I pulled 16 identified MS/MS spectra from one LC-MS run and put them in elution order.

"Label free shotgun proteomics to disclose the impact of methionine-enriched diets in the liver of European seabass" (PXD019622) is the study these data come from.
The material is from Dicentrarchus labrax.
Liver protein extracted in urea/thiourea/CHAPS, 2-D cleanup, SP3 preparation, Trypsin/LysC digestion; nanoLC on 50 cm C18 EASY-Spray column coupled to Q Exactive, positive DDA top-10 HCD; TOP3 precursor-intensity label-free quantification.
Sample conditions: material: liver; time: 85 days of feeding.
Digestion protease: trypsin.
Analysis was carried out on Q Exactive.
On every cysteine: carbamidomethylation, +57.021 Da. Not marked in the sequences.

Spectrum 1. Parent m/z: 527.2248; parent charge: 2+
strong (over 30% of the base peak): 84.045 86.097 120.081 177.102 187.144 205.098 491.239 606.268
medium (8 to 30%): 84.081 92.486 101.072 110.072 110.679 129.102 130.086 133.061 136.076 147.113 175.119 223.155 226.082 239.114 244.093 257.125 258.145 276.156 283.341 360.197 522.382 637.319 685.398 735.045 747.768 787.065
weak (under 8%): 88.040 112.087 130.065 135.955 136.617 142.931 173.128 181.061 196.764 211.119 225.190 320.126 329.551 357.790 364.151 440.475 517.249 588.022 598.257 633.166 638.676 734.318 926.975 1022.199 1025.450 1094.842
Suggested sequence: GFDQDMANR
Match confidence: firm, 99%
Competing matches: -
Residues whose order the peaks leave open: G1-F2, A7-N8
Matched peaks: 175.12 y1, 360.20 y3, 491.24 y4, 606.27 y5, 734.32 y6, 205.10 b2, 320.13 b3, 177.10 a2, 84.05 immonium Q-NH3, 88.04 immonium D, 101.07 immonium Q, 112.09 immonium R-NH3, 120.08 immonium F

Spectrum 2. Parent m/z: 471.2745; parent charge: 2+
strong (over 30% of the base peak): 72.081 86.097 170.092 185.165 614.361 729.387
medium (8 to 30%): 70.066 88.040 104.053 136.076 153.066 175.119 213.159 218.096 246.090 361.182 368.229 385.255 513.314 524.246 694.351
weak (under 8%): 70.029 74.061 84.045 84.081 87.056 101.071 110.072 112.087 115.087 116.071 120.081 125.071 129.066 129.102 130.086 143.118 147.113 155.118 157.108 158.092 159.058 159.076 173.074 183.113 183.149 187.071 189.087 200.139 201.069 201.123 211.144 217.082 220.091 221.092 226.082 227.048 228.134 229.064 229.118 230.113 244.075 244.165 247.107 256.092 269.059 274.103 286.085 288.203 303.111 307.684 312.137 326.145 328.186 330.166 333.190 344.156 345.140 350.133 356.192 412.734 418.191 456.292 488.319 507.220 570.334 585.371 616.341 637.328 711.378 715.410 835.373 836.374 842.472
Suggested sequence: VLDTGAPIR
Match confidence: firm, 99%
Competing matches: -
Residues whose order the peaks leave open: none
Matched peaks: 175.12 y1, 288.20 y2, 385.26 y3, 456.29 y4, 513.31 y5, 614.36 y6, 307.68 y6(2+), 729.39 y7, 842.47 y8, 213.16 b2, 328.19 b3, 157.11 y1-H2O, 158.09 y1-NH3, 368.23 y3-NH3, 711.38 y7-H2O, 356.19 y7-H2O(2+), 412.73 y8-H2O(2+), 185.17 a2, 101.07 int(GA-CO), 129.07 int(GA), 159.08 int(TG), 183.15 int(PI-CO), 189.09 int(DT-CO), 201.12 int(LD-CO), 211.14 int(PI), 217.08 int(DT), 229.12 int(LD), 230.11 int(TGA), 256.09 int(DTG-H2O), 274.10 int(DTG), 330.17 int(LDT), 345.14 int(DTGA), 70.07 immonium P, 72.08 immonium V, 74.06 immonium T, 86.10 immonium L/I, 88.04 immonium D, 112.09 immonium R-NH3
Probable second peptide in the scan: NMGLYGER, charge 2, m/z 470.22; its peaks: 246.09 b2, 303.11 b3, 361.18 y3, 524.25 y4, 637.33 y5, 694.35 y6

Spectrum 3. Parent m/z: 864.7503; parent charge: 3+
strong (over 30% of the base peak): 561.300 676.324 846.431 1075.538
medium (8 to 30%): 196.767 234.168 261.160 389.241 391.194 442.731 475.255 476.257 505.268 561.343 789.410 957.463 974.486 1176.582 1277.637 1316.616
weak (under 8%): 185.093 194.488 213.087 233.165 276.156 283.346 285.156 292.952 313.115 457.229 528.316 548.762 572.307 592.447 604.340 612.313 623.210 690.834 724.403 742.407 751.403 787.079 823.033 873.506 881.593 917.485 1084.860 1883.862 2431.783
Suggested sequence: VDKGTAGLNGTDGETTTQGLDGLSER
Match confidence: good, 90%
Competing matches: -
Source protein: Fructose-bisphosphate aldolase (aldob, A0A8C4EGH7); Location: 157-182; Residues whose order the peaks leave open: V1-A6, G7-L8, N9-E14, G22-L23, S24-R26
Matched peaks: 391.19 y3, 561.30 y5, 676.32 y6, 789.41 y7, 846.43 y8, 974.49 y9, 1075.54 y10, 1176.58 y11, 1277.64 y12, 572.31 b6, 742.41 b8, 957.46 y9-NH3, 724.40 b8-H2O, 285.16 int(GLN)

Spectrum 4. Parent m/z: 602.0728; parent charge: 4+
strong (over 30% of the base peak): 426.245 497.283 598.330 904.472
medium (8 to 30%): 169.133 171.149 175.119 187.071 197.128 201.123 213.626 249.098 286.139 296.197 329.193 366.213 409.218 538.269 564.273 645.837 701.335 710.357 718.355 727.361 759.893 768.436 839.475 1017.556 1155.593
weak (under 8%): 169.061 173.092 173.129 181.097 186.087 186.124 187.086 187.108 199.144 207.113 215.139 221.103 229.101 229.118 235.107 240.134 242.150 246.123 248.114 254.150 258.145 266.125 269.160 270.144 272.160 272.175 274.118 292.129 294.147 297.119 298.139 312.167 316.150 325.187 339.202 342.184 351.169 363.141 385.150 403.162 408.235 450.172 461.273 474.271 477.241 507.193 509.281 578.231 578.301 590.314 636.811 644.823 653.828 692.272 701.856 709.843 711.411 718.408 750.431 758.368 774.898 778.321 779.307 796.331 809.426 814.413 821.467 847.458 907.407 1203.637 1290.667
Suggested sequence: QHNSGANSKPVVSFIAGLTAPPGR
Match confidence: firm, 99%
Competing matches: -
Source protein: Succinate--CoA ligase [ADP/GDP-forming] subunit alpha, mitochondrial (SUCLG1, A0A8C4IX68); Location: 257-280; Residues whose order the peaks leave open: Q1-H2, N3-S8, K9-S13, P22-G23
Matched peaks: 175.12 y1, 329.19 y3, 426.25 y4, 213.63 y4(2+), 497.28 y5, 598.33 y6, 711.41 y7, 768.44 y8, 839.48 y9, 266.13 b2, 796.33 b8, 653.83 b13(2+), 727.36 b14(2+), 904.47 b18(2+), 312.17 y3-NH3, 408.24 y4-H2O, 409.22 y4-NH3, 750.43 y8-H2O, 821.47 y9-H2O, 248.11 b2-H2O, 249.10 b2-NH3, 363.14 b3-NH3, 450.17 b4-NH3, 507.19 b5-NH3, 578.23 b6-NH3, 692.27 b7-NH3, 778.32 b8-H2O, 779.31 b8-NH3, 907.41 b9-NH3, 644.82 b13-H2O(2+), 718.36 b14-H2O(2+), 774.90 b15-H2O(2+), 169.13 int(PV-CO), 171.15 int(VV-CO), 173.09 int(TA), 186.09 int(AN), 187.11 int(VS), 197.13 int(PV), 199.14 int(VV), 207.11 int(SF-CO), 215.14 int(LT), 235.11 int(SF), 242.15 int(IAG), 254.15 int(GLT-H2O), 270.14 int(TAP), 272.16 int(GLT), 296.20 int(PVV)

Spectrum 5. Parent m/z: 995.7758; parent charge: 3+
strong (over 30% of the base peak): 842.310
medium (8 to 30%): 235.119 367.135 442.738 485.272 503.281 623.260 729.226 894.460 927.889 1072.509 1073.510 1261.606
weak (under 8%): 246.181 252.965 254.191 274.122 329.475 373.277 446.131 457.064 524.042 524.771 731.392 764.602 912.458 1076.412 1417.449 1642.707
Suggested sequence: LCSDHNDPHLCDFIETHYLDEQVK
Match confidence: good, 90%
Competing matches: -
Source protein: Ferritin (LOC127351862, A0A8C4I394); Location: 118-141; Residues whose order the peaks leave open: L1-C2, S3-D7, P8-H9, L10-I14, E15-H17, L19-D20, E21-Q22, V23-K24
Matched peaks: 246.18 y2, 503.28 y4, 731.39 y6, 894.46 y7, 1261.61 y10, 1072.51 y17(2+), 274.12 b2, 842.31 b7, 1076.41 b9, 485.27 y4-H2O, 235.12 int(PH), 367.14 int(DHN), 623.26 int(PHLCD)

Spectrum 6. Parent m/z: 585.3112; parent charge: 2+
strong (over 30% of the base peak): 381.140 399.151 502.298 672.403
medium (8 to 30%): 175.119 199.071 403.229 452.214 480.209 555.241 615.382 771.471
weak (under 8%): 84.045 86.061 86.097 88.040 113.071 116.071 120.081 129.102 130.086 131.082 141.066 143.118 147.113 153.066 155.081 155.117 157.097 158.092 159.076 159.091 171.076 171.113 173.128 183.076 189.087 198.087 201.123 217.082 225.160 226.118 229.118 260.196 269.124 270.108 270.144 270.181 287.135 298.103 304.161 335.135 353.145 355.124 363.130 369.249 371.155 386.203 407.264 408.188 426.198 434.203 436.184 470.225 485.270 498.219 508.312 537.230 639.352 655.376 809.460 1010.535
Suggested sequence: [Gln->pyro-Glu]-QADTVGLVVER
Match confidence: firm, 99%
Competing matches: -
Source protein: 3-hydroxyanthranilate 3,4-dioxygenase (HAAO, A0A8C4GEC1); Location: 99-109; Residues whose order the peaks leave open: Q1-A2
Matched peaks: 175.12 y1, 304.16 y2, 403.23 y3, 502.30 y4, 615.38 y5, 672.40 y6, 771.47 y7, 183.08 b2, 298.10 b3, 399.15 b4, 498.22 b5, 555.24 b6, 158.09 y1-NH3, 287.14 y2-NH3, 386.20 y3-NH3, 485.27 y4-NH3, 655.38 y6-NH3, 381.14 b4-H2O, 480.21 b5-H2O, 537.23 b6-H2O, 84.05 a1, 155.08 a2, 270.11 a3, 371.16 a4, 470.23 a5, 129.10 int(VG-CO), 143.12 int(GL-CO), 157.10 int(VG), 171.11 int(GL), 173.13 int(TV-CO), 189.09 int(DT-CO), 199.07 int(DT-H2O), 201.12 int(TV), 217.08 int(DT), 229.12 int(VE), 270.18 int(VGL), 369.25 int(VGLV), 86.10 immonium L/I, 88.04 immonium D

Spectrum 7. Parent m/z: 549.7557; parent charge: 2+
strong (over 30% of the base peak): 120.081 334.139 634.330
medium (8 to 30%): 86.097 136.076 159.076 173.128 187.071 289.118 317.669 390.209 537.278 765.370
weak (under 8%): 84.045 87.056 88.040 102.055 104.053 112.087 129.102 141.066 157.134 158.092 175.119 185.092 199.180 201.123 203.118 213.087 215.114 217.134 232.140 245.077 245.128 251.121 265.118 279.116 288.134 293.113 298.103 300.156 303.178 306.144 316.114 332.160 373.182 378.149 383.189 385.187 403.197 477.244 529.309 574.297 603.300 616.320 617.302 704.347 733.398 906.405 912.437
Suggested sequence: DAFMPFSAGR
Match confidence: firm, 99%
Competing matches: -
Residues whose order the peaks leave open: D1-A2
Matched peaks: 175.12 y1, 232.14 y2, 303.18 y3, 390.21 y4, 537.28 y5, 634.33 y6, 317.67 y6(2+), 765.37 y7, 383.19 y7(2+), 912.44 y8, 187.07 b2, 334.14 b3, 158.09 y1-NH3, 215.11 y2-NH3, 373.18 y4-NH3, 616.32 y6-H2O, 617.30 y6-NH3, 88.04 a1, 159.08 a2, 306.14 a3, 217.13 int(PF-CO), 245.13 int(PF), 251.12 int(FM-CO), 279.12 int(FM), 332.16 int(PFS), 403.20 int(PFSA), 104.05 immonium M, 112.09 immonium R-NH3, 120.08 immonium F

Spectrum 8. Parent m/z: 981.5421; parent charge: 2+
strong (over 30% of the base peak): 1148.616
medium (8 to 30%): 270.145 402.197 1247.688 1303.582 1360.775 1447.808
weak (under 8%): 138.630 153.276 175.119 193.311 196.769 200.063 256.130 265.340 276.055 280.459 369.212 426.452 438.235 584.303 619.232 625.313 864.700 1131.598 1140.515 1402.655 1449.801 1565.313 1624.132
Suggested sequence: ISSVQSIVPALEIANQHR
Match confidence: good, 90%
Competing matches: -
Source protein: 60 kDa heat shock protein, mitochondrial (hspd1, A0A8P4KN40); Location: 251-268; Residues whose order the peaks leave open: I1-Q5, P9-I13, A14-H17
Matched peaks: 175.12 y1, 625.31 y5, 1148.62 y10, 1247.69 y11, 1360.78 y12, 1447.81 y13, 1131.60 y10-NH3, 270.15 b3-H2O, 369.21 b4-H2O, 584.30 b6-H2O, 402.20 int(SSVQ)

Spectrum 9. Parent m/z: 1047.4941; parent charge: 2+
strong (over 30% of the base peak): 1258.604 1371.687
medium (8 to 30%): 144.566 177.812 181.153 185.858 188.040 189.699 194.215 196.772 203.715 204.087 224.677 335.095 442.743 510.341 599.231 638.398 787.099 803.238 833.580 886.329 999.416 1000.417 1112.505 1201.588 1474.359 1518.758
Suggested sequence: STNGDTFLGGEDFDQHLLK
Match confidence: good, 90%
Competing matches: -
Residues whose order the peaks leave open: S1-T6, G10-D14, H16-K19
Matched peaks: 510.34 y4, 638.40 y5, 1201.59 y10, 1258.60 y11, 1371.69 y12, 1518.76 y13

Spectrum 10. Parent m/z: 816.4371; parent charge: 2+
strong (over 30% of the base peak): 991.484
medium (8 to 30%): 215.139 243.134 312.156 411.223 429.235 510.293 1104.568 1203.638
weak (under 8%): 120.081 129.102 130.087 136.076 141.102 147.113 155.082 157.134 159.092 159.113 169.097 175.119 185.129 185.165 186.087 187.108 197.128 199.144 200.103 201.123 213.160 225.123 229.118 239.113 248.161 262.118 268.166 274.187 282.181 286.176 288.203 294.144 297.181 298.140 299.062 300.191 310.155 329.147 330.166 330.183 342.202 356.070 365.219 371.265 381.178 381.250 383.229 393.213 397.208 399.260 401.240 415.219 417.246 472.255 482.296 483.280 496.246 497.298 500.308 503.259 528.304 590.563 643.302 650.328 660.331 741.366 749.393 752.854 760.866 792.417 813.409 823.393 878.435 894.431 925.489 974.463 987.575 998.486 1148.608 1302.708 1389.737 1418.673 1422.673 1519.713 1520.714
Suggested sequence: ELSVVIPAYNEELR
Match confidence: firm, 99%
Competing matches: -
Source protein: dolichyl-phosphate beta-glucosyltransferase (A0A8C4E2J0); Location: 71-84; Residues whose order the peaks leave open: E1-L2, N10-E11
Matched peaks: 175.12 y1, 288.20 y2, 417.25 y3, 660.33 y5, 823.39 y6, 894.43 y7, 991.48 y8, 496.25 y8(2+), 1104.57 y9, 1203.64 y10, 1302.71 y11, 1389.74 y12, 243.13 b2, 330.17 b3, 429.24 b4, 528.30 b5, 643.30 y5-NH3, 974.46 y8-NH3, 225.12 b2-H2O, 312.16 b3-H2O, 411.22 b4-H2O, 510.29 b5-H2O, 215.14 a2, 401.24 a4, 500.31 a5, 141.10 int(PA-CO), 159.11 int(SV-CO), 169.10 int(PA), 185.17 int(VI-CO), 187.11 int(SV), 199.14 int(VV), 201.12 int(LS), 213.16 int(VI), 268.17 int(SVV-H2O), 282.18 int(IPA), 286.18 int(SVV), 300.19 int(LSV), 381.25 int(VIPA), 399.26 int(LSVV), 136.08 immonium Y

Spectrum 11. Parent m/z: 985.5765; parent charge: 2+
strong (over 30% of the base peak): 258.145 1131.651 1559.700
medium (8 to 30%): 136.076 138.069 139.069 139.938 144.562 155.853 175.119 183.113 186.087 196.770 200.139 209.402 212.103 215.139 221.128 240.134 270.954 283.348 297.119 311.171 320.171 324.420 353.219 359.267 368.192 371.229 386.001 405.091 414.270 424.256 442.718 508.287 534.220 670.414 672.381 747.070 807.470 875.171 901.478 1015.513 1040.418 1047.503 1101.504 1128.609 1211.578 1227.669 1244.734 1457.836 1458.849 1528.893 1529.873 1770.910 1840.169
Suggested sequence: GVTIAAGGVLPNIHPELLAK
Match confidence: good, 90%
Competing matches: -
Source protein: MacroH2A.1 histone (LOC127364742, A0A8C4ESS2); Location: 111-130; Residues whose order the peaks leave open: G1-T3, G7-V9, P11-I13, P15-K20
Matched peaks: 670.41 y6, 807.47 y7, 1131.65 y10, 1244.73 y11, 1457.84 y14, 1528.89 y15, 258.15 b3, 371.23 b4, 200.14 y2-H2O, 240.13 b3-H2O, 353.22 b4-H2O, 424.26 b5-H2O, 186.09 int(AGG), 1458.85 y14 iso1

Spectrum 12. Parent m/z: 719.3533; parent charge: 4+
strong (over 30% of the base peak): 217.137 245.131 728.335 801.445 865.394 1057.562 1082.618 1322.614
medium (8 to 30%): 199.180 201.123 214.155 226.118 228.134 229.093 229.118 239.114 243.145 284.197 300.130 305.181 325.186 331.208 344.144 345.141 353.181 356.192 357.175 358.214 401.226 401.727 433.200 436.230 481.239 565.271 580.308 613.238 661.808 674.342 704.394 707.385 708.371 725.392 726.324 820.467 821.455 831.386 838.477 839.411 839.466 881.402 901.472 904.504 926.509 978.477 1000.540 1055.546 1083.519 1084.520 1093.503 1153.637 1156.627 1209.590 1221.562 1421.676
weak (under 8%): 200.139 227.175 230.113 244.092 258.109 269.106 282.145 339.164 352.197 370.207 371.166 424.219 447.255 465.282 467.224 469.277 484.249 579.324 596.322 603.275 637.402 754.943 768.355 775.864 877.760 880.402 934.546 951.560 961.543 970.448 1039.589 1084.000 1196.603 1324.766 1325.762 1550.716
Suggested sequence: IMLITHMQDLQEVTQDLHYENFR
Match confidence: firm, 99%
Competing matches: -
Source protein: Septin (septin2, A0A8C4DQM8); Location: 281-303; Residues whose order the peaks leave open: I1-M2, I4-T5, H6-L10, N21-R23
Matched peaks: 436.23 y3, 565.27 y4, 728.34 y5, 865.39 y6, 433.20 y6(2+), 978.48 y7, 1093.50 y8, 1221.56 y9, 1322.61 y10, 661.81 y10(2+), 1421.68 y11, 1550.72 y12, 775.86 y12(2+), 768.36 y18(3+), 245.13 b2, 358.21 b3, 1196.60 b10, 831.39 y13-NH3(2+), 217.14 a2, 345.14 int(TQD), 352.20 int(ITH), 357.18 int(QDL), 465.28 int(LITH)

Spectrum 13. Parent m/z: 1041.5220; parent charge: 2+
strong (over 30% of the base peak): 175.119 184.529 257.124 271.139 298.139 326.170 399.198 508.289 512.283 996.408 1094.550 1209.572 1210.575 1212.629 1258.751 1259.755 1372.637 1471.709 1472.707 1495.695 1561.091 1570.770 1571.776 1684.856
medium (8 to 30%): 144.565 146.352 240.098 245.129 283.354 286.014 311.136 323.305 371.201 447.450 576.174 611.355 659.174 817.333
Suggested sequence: GAQAAIVVYDITNEESFVR
Match confidence: good, 90%
Competing matches: -
Source protein: small monomeric GTPase (rab5ab, A0A8C4E5E3); Location: 93-111; Residues whose order the peaks leave open: G1-Q3, I11-E15, S16-V18
Matched peaks: 175.12 y1, 508.29 y4, 1094.55 y9, 1209.57 y10, 1372.64 y11, 1471.71 y12, 1570.77 y13, 257.12 b3, 399.20 b5, 512.28 b6, 611.36 b7, 240.10 b3-NH3, 311.14 b4-NH3, 371.20 a5, 271.14 int(AQA), 1210.58 y10 iso1, 1472.71 y12 iso1, 1571.78 y13 iso1

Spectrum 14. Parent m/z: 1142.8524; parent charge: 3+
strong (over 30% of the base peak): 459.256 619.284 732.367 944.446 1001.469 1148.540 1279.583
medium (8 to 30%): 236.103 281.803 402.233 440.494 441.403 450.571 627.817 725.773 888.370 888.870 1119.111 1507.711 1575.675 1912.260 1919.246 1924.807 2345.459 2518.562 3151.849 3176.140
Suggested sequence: LFPSSLNQEDMHGDSVYNIMFGPDICGPGTK
Match confidence: good, 90%
Competing matches: -
Source protein: Calreticulin (A0A8P4GRU2); Location: 114-144; Residues whose order the peaks leave open: L1-I19, P23-D24, P28-K31
Matched peaks: 402.23 y4, 459.26 y5, 619.28 y6, 732.37 y7, 944.45 y9, 1001.47 y10, 1148.54 y11, 1279.58 y12

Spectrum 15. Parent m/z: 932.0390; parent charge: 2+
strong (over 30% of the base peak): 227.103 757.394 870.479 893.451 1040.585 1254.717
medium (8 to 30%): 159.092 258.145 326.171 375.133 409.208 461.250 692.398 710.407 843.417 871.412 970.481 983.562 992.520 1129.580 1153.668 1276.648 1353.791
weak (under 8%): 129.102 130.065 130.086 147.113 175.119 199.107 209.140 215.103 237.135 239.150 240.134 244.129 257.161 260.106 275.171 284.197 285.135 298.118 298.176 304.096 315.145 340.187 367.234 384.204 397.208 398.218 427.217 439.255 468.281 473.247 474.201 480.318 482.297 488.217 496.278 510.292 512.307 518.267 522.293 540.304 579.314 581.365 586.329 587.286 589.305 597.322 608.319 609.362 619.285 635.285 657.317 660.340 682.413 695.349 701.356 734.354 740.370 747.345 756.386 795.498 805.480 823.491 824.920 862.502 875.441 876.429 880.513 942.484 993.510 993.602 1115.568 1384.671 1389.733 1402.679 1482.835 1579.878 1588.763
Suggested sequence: LGLPEVTLGLLPAAGGTQR
Match confidence: firm, 99%
Competing matches: -
Source protein: Peroxisomal bifunctional enzyme (ehhadh, A0A8C4NT06); Location: 119-137; Residues whose order the peaks leave open: L1-L3, G16-Q18
Matched peaks: 175.12 y1, 461.25 y4, 518.27 y5, 589.31 y6, 660.34 y7, 757.39 y8, 870.48 y9, 983.56 y10, 1040.59 y11, 1153.67 y12, 1254.72 y13, 1353.79 y14, 1482.84 y15, 1579.88 y16, 284.20 b3, 510.29 b5, 609.36 b6, 710.41 b7, 823.49 b8, 880.51 b9, 993.60 b10, 740.37 y8-NH3, 692.40 b7-H2O, 805.48 b8-H2O, 862.50 b9-H2O, 482.30 a5, 581.37 a6, 682.41 a7, 795.50 a8, 199.11 int(PE-CO), 227.10 int(PE), 240.13 int(PAA), 326.17 int(PEV), 340.19 int(LPE), 397.21 int(GLPE), 427.22 int(PEVT), 439.26 int(LPEV), 540.30 int(PEVTL), 597.32 int(PEVTLG)
Probable second peptide in the scan: VDMGALFHVPTSFWQK, charge 2, m/z 931.97; its peaks: 147.11 y1, 215.10 b2, 275.17 y2, 474.20 b5, 587.29 b6, 608.32 y4, 695.35 y5, 734.35 b7, 871.41 b8, 893.45 y7, 970.48 b9, 992.52 y8, 1129.58 y9, 1276.65 y10, 1389.73 y11, 1402.68 b13, 1588.76 b14

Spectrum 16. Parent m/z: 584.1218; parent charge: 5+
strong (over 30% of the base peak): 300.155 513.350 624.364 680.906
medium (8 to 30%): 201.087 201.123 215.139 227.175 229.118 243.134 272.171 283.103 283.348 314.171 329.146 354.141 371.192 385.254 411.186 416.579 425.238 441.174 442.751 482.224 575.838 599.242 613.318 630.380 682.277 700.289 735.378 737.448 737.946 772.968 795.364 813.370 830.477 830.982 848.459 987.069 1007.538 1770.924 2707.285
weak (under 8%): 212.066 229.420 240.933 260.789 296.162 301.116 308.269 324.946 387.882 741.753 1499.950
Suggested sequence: EGNASGTTLLEALDAILPPARPTDKPLR
Match confidence: good, 90%
Competing matches: -
Residues whose order the peaks leave open: E1-N3, A4-L10, E11-L13, P19-D24, P26-R28
Matched peaks: 385.25 y3, 513.35 y4, 575.84 y10(2+), 624.36 y11(2+), 416.58 y11(3+), 680.91 y12(2+), 737.45 y13(2+), 772.97 y14(2+), 830.48 y15(2+), 987.07 y18(2+), 301.12 b3, 283.10 b3-H2O, 354.14 b4-H2O, 441.17 b5-H2O, 599.24 b7-H2O, 700.29 b8-H2O, 813.37 b9-H2O, 201.09 int(EA), 201.12 int(LD-CO), 215.14 int(TL), 227.18 int(LL), 229.12 int(LD), 243.13 int(LE), 296.16 int(LEA-H2O), 300.16 int(ALD), 314.17 int(LEA), 371.19 int(ALDA), 737.95 y13(2+) iso1, 830.98 y15(2+) iso1